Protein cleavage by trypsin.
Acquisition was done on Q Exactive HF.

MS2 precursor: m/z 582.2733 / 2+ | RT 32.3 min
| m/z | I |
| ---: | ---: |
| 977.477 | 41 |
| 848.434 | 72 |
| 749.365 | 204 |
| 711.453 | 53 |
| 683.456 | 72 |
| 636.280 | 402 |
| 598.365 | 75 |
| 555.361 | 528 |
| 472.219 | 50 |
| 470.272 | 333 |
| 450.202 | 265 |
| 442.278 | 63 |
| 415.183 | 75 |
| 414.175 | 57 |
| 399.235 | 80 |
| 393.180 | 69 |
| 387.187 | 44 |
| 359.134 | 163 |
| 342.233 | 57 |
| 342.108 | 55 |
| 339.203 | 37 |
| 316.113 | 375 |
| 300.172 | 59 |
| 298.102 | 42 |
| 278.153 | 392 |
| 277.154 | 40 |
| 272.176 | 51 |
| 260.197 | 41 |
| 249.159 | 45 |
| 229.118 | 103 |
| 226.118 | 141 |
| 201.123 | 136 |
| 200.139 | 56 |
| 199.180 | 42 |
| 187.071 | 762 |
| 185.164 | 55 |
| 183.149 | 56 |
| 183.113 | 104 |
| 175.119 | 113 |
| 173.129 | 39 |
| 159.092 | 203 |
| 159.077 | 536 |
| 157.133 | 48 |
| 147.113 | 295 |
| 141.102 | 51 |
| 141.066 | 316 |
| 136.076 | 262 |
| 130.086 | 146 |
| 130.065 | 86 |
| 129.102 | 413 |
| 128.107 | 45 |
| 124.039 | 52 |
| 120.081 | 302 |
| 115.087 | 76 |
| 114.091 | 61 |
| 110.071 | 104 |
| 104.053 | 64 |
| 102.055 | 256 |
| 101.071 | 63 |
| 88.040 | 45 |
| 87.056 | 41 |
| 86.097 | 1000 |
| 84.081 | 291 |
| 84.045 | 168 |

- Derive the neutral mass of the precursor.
  Subtract 1.00728 from the m/z and multiply the result by 2: 1162.532 Da.

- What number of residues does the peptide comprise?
  Peptide length = 10 residues.

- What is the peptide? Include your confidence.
  GEEVIWGDMK (very strong, 99%)

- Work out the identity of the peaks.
  y1: 147.11
y2: 278.15
y3: 393.18
y4: 450.20
y5: 636.28
y6: 749.37
y7: 848.43
y8: 977.48
b2: 187.07
b3: 316.11
b4: 415.18
y1-H2O: 129.10
y1-NH3: 130.09
b3-H2O: 298.10
a2: 159.08
a4: 387.19
internal EV-CO: 201.12
internal EV: 229.12
internal IW-CO: 272.18
internal IW: 300.17
internal WGD: 359.13
internal IWGD: 472.22
imm(E-H2O): 84.05
imm(K-NH3): 84.08
imm(L/I): 86.10
imm(D): 88.04
imm(E): 102.06
imm(M): 104.05
imm(W): 159.09

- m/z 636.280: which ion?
  m/z 636.280 corresponds to y5, i.e. the last 5 residues (WGDMK), charge 1+.

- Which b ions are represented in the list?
  b2, b3 and b4.